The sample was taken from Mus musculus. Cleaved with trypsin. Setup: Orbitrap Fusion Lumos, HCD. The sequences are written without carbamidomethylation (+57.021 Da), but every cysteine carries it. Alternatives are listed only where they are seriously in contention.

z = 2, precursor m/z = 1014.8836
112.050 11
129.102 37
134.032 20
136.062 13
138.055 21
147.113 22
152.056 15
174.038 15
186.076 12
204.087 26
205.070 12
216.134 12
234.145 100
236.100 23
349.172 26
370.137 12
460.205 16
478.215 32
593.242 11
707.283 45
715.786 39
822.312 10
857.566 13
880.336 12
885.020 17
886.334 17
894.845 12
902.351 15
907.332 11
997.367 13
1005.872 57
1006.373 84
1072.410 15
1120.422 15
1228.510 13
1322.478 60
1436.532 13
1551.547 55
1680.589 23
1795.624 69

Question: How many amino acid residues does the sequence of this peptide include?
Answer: 18 residues in total.

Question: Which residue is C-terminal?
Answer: K, lysine.

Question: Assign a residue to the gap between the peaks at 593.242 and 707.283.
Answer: Gap 114.041: asparagine (N), residue mass 114.043.

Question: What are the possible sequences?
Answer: (pyro)-QNGSNDSDRYSDNDEDSK
ID confidence: 99%
Lower-ranked matches: n/a

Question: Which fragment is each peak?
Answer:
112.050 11 ?
129.102 37 y1-H2O+
134.032 20 ?
136.062 13 ?
138.055 21 ?
147.113 22 y1+
152.056 15 ?
174.038 15 ?
186.076 12 ?
204.087 26 ?
205.070 12 ?
216.134 12 y2-H2O+
234.145 100 y2+
236.100 23 ?
349.172 26 y3+
370.137 12 b4+
460.205 16 y4-H2O+
478.215 32 y4+
593.242 11 y5+
707.283 45 y6+
715.786 39 y12++
822.312 10 y7+
857.566 13 ?
880.336 12 ?
885.020 17 ?
886.334 17 ?
894.845 12 ?
902.351 15 y16++
907.332 11 ?
997.367 13 ?
1005.872 57 precursor-H2O++
1006.373 84 precursor-NH3++
1072.410 15 y9+
1120.422 15 b10+
1228.510 13 y10+
1322.478 60 b12+
1436.532 13 b13+
1551.547 55 b14+
1680.589 23 b15+
1795.624 69 b16+

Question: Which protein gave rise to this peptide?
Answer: Lamina-associated polypeptide 2, isoforms beta/delta/epsilon/gamma (Tmpo, Q61029), residues 173 to 190.

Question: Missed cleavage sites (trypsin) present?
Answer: Cleavage did not occur after R9; the total is 1.

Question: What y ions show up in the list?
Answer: y1, y2, y3, y4, y5, y6, y7, y9, y10, y12 and y16.

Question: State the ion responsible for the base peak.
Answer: Peak m/z 234.145 -> y2+: the last 2 residues (SK), charge 1+.